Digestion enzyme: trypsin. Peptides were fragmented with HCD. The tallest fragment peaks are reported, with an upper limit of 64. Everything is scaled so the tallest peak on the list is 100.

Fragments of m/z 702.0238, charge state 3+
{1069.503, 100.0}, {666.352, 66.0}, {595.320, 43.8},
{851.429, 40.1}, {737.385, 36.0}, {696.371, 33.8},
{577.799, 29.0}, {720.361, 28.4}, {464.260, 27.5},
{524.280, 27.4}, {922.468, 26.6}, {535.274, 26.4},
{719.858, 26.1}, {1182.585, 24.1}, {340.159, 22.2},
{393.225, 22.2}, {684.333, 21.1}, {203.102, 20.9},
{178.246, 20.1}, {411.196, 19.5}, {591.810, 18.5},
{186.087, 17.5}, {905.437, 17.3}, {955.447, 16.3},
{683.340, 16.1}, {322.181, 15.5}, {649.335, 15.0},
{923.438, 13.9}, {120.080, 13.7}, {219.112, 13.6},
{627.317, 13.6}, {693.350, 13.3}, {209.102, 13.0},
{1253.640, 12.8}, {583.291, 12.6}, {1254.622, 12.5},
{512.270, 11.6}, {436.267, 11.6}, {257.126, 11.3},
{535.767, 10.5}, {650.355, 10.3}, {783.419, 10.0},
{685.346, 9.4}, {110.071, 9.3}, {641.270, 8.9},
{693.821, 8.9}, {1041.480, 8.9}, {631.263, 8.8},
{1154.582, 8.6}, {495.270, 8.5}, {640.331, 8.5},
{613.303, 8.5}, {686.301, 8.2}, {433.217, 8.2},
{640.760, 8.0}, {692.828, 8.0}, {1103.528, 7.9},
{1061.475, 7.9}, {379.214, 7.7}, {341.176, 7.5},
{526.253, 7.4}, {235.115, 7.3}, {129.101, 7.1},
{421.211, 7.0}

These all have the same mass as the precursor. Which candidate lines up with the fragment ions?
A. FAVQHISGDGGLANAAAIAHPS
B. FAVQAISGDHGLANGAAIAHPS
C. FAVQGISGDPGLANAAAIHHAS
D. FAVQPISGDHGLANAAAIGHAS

A. The number of matched b and y ions is 21 for A, 8 for B, 1 for C and 2 for D.

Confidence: very strong
Ion assignments: 203.10 [y2]; 340.16 [y3]; 411.20 [y4]; 524.28 [y5]; 595.32 [y6]; 666.35 [y7]; 737.39 [y8]; 851.43 [y9]; 922.47 [y10]; 219.11 [b2]; 583.29 [b5]; 696.37 [b6]; 783.42 [b7]; 955.45 [b9]; 1069.50 [b11]; 1182.59 [b12]; 591.81 [b12^2]; 1253.64 [b13]; 627.32 [b13^2]; 684.33 [b14^2]; 719.86 [b15^2]; 905.44 [y10-NH3]; 526.25 [b11-H2O^2]; 1154.58 [a12]; 186.09 [internal AN]; 209.10 [internal AH]; 393.23 [internal AIAH]; 110.07 [immonium H]; 120.08 [immonium F]; 720.36 [b15^2 13C]